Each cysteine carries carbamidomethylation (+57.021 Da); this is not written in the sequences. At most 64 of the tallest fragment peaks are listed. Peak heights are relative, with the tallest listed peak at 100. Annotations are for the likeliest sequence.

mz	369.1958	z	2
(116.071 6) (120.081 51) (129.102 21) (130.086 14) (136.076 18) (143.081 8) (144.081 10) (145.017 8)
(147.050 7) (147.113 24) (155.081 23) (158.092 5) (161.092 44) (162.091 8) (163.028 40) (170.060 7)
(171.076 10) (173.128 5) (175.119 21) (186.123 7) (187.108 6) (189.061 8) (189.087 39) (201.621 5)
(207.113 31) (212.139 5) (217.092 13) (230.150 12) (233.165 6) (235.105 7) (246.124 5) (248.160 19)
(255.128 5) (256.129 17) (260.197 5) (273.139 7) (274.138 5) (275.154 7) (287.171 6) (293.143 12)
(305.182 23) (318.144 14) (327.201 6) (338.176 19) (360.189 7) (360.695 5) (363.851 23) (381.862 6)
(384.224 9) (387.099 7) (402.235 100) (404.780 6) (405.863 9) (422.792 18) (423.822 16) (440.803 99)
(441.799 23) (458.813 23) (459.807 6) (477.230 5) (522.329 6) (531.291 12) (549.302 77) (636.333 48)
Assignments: 402.235 [y4], 549.302 [y5], 120.081 [Imm-F], 636.333 [y6], 161.092 [a2], 189.087 [b2], 147.113 [y1], 155.081 [int(PG)], 305.182 [y3], 129.102 [y1-H2O], 248.160 [y2], 256.129 [int(PGT)], 130.086 [y1-NH3], 318.144 [b3-H2O], 531.291 [y5-H2O], 230.150 [y2-H2O], 171.076 [b2-H2O], 384.224 [y4-H2O], 275.154 [y5++], 360.189 [precursor-H2O++], 287.171 [y3-H2O], 201.621 [y4++]
Best match: TSFPGTK - 99%
PTMs: none
Calculated mass: 736.3756 Da
Matched intensity: 52%
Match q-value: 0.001
From protein: Elongation factor 1-beta (MGAL_10B089654, A0A8B6H785)
Protein positions: 95-101
Organism: Mytilus galloprovincialis
Measured neutral mass: 736.377 Da
Order not shown by the fragments: none

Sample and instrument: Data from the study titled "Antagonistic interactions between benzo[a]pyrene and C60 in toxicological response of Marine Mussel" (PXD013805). Source species: Mytilus galloprovincialis. Marine mussels were exposed for 3 days to benzo[a]pyrene, fullerene (nC60) or mixtures of benzo[a]pyrene with 1 mg/L nC60, against a DMSO vehicle control, to study the interaction of the two contaminants. Label-free shotgun proteomics of digestive gland tissue (3 pooled mussels per replicate) was used alongside DNA damage biomarkers and chemical uptake measurements. Sample details: material: digestive gland. Enzyme used for proteolysis: trypsin. Source instrument: LTQ Orbitrap Velos.